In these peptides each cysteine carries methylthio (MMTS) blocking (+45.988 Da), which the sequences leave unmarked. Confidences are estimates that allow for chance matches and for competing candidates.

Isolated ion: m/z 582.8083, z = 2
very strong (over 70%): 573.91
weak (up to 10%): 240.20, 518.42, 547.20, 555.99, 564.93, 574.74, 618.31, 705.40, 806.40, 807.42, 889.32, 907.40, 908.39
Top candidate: EKTTSALESAK
Reliability: secure, 99%
Elemental formula: C48H85N13O20; Precursor mass error: -1.1 ppm; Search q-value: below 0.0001; Taxon: Bemisia tabaci
Explained peaks: 705.40 (y7); 806.40 (y8); 907.40 (y9); 518.42 (y10++); 240.20 (b2-H2O); 573.91 (precursor-H2O++); 807.42 (y8 iso1); 908.39 (y9 iso1)

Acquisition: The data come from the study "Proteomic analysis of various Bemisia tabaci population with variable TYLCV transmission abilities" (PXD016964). Organism: Bemisia tabaci. Conditions of this sample: material: whole adult insects; medium: cotton seedlings. Digestion: trypsin. What were the spectra measured on? LTQ Orbitrap Velos. MS2 resolution: low (0.5 m/z tolerance).